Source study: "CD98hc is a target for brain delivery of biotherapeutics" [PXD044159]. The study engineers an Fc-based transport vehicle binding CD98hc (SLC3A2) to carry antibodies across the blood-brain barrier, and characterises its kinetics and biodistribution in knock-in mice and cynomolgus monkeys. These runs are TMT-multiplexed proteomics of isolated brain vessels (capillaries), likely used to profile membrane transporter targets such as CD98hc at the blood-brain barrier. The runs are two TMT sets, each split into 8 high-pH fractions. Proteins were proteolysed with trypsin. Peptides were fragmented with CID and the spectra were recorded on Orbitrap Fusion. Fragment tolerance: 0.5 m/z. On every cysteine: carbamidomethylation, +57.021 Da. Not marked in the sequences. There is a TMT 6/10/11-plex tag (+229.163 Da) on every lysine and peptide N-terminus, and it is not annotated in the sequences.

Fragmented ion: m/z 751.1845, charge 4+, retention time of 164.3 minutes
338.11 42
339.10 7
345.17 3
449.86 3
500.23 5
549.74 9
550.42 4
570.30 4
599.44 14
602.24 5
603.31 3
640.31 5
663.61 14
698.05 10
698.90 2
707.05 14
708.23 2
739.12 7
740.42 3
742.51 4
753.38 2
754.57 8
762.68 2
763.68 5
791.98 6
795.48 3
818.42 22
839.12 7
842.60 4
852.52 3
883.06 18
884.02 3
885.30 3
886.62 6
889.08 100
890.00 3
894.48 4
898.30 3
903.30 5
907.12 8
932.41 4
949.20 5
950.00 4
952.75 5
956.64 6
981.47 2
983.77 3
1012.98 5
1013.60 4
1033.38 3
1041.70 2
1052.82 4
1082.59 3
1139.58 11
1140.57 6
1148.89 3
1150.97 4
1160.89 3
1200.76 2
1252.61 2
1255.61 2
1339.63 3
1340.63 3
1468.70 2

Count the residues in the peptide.
The peptide is 23 residues long.

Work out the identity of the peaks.
y2 +YR 338.11
y13^2+ 739.12
y14^2+ +I 795.48
y15^2+ +S 839.12
y17^2+ +VQ 952.75
y19^2+ +TV 1052.82
b1 +D 345.17
b6^2+ 549.74
b7^2+ +V 599.44
b8^2+ +Q 663.61
b9^2+ +S 707.05
b11^2+ +IG 791.98
b12^2+ +T 842.60
b13^2+ +E 907.12
b14^2+ +V 956.64
b16^2+ +IG 1041.70
b18^2+ +TL 1148.89
b19^3+ +R 818.42
b21^3+ +PD 889.08
b9-18^2+ 698.05
b18-18^2+ 1139.58
b21-18^3+ 883.06

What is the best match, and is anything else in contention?
1. DKPVTVVQSIGTEVIGTLRPDYR - 99%

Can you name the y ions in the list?
y2, y13, y14, y15, y17 and y19.